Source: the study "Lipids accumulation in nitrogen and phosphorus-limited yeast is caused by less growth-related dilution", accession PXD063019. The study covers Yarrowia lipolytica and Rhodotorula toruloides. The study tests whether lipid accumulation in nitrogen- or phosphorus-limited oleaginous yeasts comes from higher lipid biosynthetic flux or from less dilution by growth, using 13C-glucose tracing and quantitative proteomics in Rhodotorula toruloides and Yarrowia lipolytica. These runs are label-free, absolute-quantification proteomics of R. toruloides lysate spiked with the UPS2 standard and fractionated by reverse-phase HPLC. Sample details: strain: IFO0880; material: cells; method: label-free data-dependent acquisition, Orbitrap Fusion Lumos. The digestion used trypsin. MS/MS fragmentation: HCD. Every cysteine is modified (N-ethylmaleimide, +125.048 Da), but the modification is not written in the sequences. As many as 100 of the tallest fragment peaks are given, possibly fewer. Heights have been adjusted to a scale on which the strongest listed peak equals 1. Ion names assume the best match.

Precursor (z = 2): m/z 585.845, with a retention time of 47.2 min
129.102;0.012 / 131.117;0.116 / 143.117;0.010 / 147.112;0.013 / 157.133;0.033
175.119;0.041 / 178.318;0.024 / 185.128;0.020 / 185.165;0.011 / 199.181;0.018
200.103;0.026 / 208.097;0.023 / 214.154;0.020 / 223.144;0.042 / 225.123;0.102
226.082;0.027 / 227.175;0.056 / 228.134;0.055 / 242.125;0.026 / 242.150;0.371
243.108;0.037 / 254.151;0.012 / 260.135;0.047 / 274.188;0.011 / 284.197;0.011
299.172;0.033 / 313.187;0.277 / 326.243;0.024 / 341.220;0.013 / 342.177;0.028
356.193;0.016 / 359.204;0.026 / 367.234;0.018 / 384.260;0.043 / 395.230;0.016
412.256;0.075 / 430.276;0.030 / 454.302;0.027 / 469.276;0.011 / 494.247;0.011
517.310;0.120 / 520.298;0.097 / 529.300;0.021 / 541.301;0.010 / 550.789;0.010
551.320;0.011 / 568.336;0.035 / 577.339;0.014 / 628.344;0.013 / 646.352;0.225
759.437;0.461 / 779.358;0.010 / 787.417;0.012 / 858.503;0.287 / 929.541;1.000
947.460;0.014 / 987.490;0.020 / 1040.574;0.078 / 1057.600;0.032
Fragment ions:
* 175.119 = y1 +R
* 274.188 = y2 +V
* 430.276 = y4 +GV
* 517.310 = y5 +S
* 646.352 = y6 +E
* 759.437 = y7 +I
* 858.503 = y8 +V
* 929.541 = y9 +A
* 1057.600 = y10 +Q
* 529.300 = y10^2
* 242.150 = b2 +IQ
* 313.187 = b3 +A
* 412.256 = b4 +V
* 628.344 = y6-H2O
* 1040.574 = y10-NH3
* 520.298 = y10-H2O^2
* 225.123 = b2-NH3
* 395.230 = b4-NH3
* 214.154 = a2
* 384.260 = a4
* 200.103 = int(QA)
* 284.197 = int(AVI)
* 299.172 = int(QAV)
Matches: {"IQAVIESGVVR": 0.99}
Modified residues: none
Chemical formula: C51H91N15O16
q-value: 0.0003
Measured neutral mass: 1169.675 Da
Order not shown by the fragments: G8-V9